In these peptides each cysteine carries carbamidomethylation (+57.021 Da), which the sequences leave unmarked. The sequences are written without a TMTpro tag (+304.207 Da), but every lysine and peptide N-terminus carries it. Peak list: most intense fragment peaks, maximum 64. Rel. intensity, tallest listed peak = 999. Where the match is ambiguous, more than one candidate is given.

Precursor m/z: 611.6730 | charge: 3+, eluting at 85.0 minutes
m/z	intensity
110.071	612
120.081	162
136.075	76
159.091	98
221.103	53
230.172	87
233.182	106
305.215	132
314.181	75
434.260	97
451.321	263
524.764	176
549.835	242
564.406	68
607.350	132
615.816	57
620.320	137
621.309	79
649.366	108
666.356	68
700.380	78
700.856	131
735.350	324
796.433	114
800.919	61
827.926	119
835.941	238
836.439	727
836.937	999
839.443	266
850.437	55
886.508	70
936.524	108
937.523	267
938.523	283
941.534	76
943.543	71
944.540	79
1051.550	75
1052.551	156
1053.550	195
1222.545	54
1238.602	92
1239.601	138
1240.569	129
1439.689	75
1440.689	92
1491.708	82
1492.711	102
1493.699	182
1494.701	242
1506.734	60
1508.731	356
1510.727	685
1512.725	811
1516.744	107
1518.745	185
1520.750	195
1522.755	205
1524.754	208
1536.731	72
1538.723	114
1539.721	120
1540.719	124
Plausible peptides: none found

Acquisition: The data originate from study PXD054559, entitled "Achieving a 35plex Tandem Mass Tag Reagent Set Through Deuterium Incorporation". In terms of species, the sample is from Homo sapiens. Peptides were generated by digestion with trypsin. The data were collected using HCD fragmentation.